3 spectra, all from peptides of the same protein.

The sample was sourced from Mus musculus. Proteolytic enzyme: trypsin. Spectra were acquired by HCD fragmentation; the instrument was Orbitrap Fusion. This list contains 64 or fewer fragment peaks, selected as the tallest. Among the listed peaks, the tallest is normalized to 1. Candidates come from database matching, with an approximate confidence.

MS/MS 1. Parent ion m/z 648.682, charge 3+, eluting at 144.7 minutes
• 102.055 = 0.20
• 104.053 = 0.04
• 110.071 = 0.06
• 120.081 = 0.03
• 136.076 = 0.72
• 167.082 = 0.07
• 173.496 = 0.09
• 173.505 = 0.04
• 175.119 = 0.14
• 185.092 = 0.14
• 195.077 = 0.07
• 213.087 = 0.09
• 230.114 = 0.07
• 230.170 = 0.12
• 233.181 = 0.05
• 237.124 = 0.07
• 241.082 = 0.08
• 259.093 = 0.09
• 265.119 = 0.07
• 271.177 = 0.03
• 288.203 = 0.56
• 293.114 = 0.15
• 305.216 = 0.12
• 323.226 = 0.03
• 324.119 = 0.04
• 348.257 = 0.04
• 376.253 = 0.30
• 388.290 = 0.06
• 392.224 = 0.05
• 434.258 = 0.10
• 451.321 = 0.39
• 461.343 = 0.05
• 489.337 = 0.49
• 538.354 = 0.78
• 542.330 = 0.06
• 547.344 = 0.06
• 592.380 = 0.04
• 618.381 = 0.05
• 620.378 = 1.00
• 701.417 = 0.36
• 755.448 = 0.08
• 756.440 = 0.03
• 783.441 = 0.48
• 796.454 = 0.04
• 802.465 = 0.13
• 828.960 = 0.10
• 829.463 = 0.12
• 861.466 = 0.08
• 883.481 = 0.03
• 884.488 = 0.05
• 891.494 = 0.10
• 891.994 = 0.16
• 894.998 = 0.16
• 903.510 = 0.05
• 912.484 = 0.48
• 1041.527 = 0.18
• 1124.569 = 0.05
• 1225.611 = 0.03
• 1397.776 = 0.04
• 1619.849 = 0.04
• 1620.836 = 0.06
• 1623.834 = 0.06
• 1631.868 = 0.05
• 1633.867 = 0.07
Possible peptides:
* [TMTpro]-AIMYEETTYSK[TMTpro] (99%)
Assignments:
102.06: immonium E
104.05: immonium M
136.08: immonium Y
237.12: internal-TY-CO
241.08: internal-EE-H2O
259.09: internal-EE
265.12: internal-TY
293.11: internal-YE
305.22: intact tag
348.26: a1+
376.25: b1+
451.32: y1+
461.34: a2+
489.34: b2+
538.35: y2+
592.38: a3+
620.38: b3+
701.42: y3+
755.45: a4+
783.44: b4+
802.47: y4+
884.49: a5+
903.51: y5+
912.48: b5+
1041.53: b6+
1124.57: b7-H2O+
1225.61: b8-H2O+

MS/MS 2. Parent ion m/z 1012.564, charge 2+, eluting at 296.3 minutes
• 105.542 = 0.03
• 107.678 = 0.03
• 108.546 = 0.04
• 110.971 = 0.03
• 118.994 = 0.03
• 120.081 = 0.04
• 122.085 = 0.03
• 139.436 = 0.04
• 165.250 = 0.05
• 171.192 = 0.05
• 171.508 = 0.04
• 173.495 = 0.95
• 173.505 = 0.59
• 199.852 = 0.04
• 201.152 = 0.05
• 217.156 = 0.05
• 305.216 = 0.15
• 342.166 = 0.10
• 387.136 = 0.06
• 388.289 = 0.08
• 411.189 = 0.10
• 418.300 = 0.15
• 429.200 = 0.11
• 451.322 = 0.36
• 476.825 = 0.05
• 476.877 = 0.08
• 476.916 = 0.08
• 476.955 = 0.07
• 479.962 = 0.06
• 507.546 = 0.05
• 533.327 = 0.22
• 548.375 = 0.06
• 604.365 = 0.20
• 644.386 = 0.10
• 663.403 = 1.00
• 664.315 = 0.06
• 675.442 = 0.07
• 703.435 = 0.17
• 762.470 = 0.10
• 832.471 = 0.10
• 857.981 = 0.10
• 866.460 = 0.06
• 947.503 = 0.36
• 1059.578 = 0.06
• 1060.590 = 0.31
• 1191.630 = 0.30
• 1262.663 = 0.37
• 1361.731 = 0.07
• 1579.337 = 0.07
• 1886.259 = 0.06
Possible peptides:
* [TMTpro]-LDAVEDLMAVPDK[TMTpro] (99%)
Assignments:
305.22: intact tag
418.30: b1+
451.32: y1+
533.33: b2+
604.37: b3+
663.40: y3+
675.44: a4+
703.44: b4+
762.47: y4+
832.47: b5+
947.50: b6+
1060.59: b7+
1191.63: b8+
1262.66: b9+
1361.73: b10+

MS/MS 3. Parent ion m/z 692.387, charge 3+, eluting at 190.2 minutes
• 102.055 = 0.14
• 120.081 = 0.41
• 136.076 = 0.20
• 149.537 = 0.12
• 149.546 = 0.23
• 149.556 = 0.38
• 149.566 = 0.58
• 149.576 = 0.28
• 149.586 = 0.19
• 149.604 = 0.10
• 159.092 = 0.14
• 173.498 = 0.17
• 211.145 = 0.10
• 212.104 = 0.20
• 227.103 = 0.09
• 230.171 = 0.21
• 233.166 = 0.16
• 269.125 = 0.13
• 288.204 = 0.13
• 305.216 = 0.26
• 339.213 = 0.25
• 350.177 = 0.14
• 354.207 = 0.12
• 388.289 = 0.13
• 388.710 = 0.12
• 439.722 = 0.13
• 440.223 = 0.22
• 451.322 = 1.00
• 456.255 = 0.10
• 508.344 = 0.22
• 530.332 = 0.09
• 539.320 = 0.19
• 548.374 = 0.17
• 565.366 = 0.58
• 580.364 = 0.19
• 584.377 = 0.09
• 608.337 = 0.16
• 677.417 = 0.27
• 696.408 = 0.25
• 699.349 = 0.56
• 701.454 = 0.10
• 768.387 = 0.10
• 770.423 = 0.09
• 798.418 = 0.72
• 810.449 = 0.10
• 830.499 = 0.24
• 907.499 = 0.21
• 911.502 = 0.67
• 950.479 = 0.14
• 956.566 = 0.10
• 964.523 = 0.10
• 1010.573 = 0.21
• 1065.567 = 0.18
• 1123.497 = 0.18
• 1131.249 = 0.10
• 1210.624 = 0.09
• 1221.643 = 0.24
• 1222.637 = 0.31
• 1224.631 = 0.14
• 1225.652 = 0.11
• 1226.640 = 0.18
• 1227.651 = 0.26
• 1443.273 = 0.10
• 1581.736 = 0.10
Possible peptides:
* [TMTpro]-AYC[Carbamidomethyl]VLVTGPNMGGK[TMTpro] (90%)
Assignments:
136.08: immonium Y
269.13: internal-GPN
305.22: intact tag
451.32: y1+
508.34: y2+
539.32: b2+
565.37: y3+
696.41: y4+
699.35: b3+
770.42: a4+
798.42: b4+
810.45: y5+
907.50: y6+
911.50: b5+
964.52: y7+
1010.57: b6+
1065.57: y8+

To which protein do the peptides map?
DNA mismatch repair protein Msh6 (Msh6, P54276).

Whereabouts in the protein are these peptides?
LDAVEDLMAVPDK (789-801), AIMYEETTYSK (839-849), AYCVLVTGPNMGGK (1125-1138).

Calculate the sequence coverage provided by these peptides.
Of the 1358 residues in the protein, the peptides cover 38, or 3%.